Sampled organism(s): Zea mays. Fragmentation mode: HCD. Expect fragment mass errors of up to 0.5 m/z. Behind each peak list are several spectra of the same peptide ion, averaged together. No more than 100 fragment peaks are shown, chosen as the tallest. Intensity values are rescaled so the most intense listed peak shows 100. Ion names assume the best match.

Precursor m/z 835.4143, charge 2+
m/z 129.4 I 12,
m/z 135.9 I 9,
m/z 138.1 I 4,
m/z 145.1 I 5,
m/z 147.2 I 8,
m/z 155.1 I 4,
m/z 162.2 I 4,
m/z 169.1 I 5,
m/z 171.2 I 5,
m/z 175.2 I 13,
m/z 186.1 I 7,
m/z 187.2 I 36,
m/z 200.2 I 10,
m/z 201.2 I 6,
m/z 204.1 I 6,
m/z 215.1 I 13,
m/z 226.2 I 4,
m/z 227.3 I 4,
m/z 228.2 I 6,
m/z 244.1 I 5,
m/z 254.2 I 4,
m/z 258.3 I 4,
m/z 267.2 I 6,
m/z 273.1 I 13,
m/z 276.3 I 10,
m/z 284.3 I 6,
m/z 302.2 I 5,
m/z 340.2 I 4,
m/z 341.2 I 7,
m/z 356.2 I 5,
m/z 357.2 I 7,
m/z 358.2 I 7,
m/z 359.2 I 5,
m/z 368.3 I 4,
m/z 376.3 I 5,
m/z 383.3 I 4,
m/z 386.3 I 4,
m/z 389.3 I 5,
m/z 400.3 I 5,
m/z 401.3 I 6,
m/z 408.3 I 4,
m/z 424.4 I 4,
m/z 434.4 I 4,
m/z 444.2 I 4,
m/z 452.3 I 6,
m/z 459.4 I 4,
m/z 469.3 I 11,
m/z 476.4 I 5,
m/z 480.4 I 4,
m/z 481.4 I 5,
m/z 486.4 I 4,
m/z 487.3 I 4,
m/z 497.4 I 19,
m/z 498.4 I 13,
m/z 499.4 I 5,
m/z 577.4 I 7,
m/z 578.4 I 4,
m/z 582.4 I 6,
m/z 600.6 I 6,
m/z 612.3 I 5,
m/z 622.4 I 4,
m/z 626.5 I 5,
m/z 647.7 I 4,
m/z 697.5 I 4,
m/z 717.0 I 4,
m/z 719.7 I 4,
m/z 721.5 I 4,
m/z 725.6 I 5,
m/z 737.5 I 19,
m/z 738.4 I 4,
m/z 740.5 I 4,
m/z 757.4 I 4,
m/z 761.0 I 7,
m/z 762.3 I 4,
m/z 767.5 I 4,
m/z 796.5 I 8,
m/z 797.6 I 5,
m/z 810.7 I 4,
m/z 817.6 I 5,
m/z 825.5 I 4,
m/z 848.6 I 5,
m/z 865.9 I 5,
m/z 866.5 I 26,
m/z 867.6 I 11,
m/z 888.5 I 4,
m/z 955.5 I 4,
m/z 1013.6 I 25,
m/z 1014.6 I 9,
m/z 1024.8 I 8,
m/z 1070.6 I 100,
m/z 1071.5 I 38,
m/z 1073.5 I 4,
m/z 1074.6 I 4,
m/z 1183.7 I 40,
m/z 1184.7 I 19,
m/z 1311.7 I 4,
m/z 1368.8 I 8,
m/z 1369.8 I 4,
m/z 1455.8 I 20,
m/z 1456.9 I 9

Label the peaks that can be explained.
y1 (175.2), y2 (276.3), y3 (389.3), y4 (476.4), y5 (577.4), y6 (737.5), y7 (866.5), y8 (1013.6), y9 (1070.6), y10 (1183.7), y11 (1311.7), y12 (1368.8), y13 (1455.8), b2 (215.1), b3 (302.2), b5 (487.3), b6 (600.6), y2-H2O (258.3), b3-H2O (284.3), b4-H2O (341.2), b5-H2O (469.3), b6-H2O (582.4), a2 (187.2), y6 isotope (738.4), y7 isotope (867.6), y8 isotope (1014.6), y9 isotope (1071.5), y10 isotope (1184.7), y12 isotope (1369.8), y13 isotope (1456.9)

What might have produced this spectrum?
TLSGQLGFEC[+57.0215]TSITR
Certainty: firm, 99%
Could also be: n/a